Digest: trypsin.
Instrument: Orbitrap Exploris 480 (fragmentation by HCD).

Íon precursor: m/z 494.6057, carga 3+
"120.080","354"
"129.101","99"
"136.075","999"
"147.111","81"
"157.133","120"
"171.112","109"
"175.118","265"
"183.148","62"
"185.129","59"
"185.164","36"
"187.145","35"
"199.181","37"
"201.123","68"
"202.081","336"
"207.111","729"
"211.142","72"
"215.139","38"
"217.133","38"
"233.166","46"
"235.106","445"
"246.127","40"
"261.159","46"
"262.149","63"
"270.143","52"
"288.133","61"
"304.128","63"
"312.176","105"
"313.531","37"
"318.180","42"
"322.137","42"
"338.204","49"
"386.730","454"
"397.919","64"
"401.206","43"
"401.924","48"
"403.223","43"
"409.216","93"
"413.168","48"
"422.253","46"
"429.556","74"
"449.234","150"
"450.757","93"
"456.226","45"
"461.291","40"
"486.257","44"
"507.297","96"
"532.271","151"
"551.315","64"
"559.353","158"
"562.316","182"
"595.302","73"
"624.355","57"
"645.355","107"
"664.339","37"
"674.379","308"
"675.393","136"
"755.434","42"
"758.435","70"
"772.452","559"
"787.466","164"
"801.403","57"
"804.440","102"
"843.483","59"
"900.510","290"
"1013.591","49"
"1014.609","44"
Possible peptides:
#1 YASFLGAPIIHHR, probability 0.99
Mods: none
Elemental formula: C70H104N20O16
Share of listed intensity explained: 62%
Bonds covered: 11 of 12
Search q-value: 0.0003
Measured neutral mass: 1480.795 Da
Peak labels:
mz,ion
175.118,y1
312.176,y2
449.234,y3
562.316,y4
338.204,y5^2
772.452,y6
386.730,y6^2
843.483,y7
900.510,y8
450.757,y8^2
1013.591,y9
507.297,y9^2
624.355,y11^2
235.106,b2
322.137,b3
304.128,b3-H2O
207.111,a2
171.112,internal LG
183.148,internal PI-CO
211.142,internal PI
261.159,internal FL
318.180,internal FLG
120.080,F immonium
136.075,Y immonium